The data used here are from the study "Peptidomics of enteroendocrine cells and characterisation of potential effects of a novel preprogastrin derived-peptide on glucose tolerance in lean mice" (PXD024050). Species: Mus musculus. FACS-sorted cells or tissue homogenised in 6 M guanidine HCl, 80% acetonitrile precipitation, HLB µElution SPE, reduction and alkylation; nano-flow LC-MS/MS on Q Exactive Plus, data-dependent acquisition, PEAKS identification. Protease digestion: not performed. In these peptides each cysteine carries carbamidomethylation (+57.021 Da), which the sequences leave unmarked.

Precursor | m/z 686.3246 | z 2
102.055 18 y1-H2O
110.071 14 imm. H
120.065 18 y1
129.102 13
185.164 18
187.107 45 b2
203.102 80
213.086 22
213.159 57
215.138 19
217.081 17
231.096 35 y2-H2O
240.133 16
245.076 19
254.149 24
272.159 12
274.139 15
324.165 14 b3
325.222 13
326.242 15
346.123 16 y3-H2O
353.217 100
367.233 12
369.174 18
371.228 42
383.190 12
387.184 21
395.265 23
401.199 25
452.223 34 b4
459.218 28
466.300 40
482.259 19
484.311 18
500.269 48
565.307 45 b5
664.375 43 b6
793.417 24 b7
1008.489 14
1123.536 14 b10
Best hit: SVHQLVENTDET
Match confidence: confident
Modifications: none
Calculated monoisotopic mass: 1370.6314 Da
Precursor mass error: +2.4 ppm
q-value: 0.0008
Observed mass: 1370.635 Da